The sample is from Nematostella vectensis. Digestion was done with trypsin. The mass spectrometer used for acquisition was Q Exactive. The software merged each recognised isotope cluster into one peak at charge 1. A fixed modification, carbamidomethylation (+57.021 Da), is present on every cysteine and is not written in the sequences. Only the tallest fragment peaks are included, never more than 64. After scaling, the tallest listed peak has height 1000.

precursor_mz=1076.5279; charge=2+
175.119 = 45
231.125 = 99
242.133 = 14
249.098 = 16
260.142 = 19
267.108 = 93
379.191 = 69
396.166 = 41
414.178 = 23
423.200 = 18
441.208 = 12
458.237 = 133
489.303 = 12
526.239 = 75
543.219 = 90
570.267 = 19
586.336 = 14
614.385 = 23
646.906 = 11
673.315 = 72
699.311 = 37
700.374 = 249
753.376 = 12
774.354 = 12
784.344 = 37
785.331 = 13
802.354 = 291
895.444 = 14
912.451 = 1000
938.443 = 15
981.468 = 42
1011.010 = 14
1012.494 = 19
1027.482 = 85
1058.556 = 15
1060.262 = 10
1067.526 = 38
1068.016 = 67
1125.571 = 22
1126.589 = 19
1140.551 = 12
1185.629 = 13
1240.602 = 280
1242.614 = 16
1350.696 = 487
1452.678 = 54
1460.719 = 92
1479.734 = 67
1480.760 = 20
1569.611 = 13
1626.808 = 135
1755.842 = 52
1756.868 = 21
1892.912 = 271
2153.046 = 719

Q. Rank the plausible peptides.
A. {"MKHEFEPLLDPDNKPGER": "99%"}

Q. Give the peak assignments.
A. y1 (175.119), b2-18 (242.133), internal HE-18 (249.098), b2 (260.142), internal HE (267.108), b3-18 (379.191), internal HEF-18 (396.166), internal HEF (414.178), y4-17 (441.208), y4 (458.237), b4 (526.239), internal HEFE (543.219), y5 (586.336), b5 (673.315), y6 (700.374), b6-18 (784.344), b6-17 (785.331), b6 (802.354), y8 (912.451), y16-17^2+ (938.443), y17^2+ (1011.010), b8 (1012.494), y9 (1027.482), precursor-18^2+ (1067.526), precursor-17^2+ (1068.016), b9 (1125.571), y10 (1140.551), b10 (1240.602), y12 (1350.696), b12 (1452.678), y13 (1479.734), y14 (1626.808), y15 (1755.842), y16 (1892.912)

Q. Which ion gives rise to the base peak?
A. For m/z 912.451, the assignment is y8: the last 8 residues (PDNKPGER), charge 1+.

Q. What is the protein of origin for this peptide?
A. UspA domain-containing protein (NEMVEDRAFT_v1g242155, A7S1B4), residues 87 to 104.

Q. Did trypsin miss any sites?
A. Cleavage was missed after K2, for a total of 1.

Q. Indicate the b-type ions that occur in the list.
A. b2, b4, b5, b6, b8, b9, b10 and b12.